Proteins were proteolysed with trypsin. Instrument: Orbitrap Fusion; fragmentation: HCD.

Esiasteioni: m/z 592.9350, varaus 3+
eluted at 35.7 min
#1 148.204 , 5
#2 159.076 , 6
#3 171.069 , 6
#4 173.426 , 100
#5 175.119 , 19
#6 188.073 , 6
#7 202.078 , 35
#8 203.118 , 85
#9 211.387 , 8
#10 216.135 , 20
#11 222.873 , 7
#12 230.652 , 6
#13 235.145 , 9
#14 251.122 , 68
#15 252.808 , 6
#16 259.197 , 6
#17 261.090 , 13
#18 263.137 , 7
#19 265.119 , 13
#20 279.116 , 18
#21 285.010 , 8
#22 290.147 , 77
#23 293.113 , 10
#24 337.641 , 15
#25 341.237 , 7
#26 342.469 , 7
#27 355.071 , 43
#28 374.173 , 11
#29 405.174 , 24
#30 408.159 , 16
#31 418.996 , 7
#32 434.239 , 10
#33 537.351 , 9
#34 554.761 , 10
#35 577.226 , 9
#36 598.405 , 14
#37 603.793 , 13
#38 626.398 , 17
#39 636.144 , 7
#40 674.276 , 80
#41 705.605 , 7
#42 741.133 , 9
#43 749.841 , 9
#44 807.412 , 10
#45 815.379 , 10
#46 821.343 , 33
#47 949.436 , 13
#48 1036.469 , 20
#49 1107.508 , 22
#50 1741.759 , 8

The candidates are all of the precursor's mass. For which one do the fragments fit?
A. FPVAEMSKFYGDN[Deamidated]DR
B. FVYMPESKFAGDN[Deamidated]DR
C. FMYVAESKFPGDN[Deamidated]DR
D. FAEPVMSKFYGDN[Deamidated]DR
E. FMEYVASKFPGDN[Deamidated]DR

Answer: E, FMEYVASKFPGDN[Deamidated]DR. b and y ions matched in the spectrum: 5 for A, 5 for B, 12 for C, 5 for D and 14 for E.

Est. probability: 99%
Peak annotations:
159.076,internal AS
175.119,y1
216.135,internal SK
235.145,internal YV-CO
251.122,a2
261.090,internal ME
263.137,internal YV
265.119,internal EY-CO
279.116,b2
290.147,y2
293.113,internal EY
337.641,y6^2+
405.174,y3
408.159,b3
434.239,internal ASKF
577.226,y5
603.793,y11^2+
674.276,y6
749.841,y13^2+
821.343,y7
949.436,y8
1036.469,y9
1107.508,y10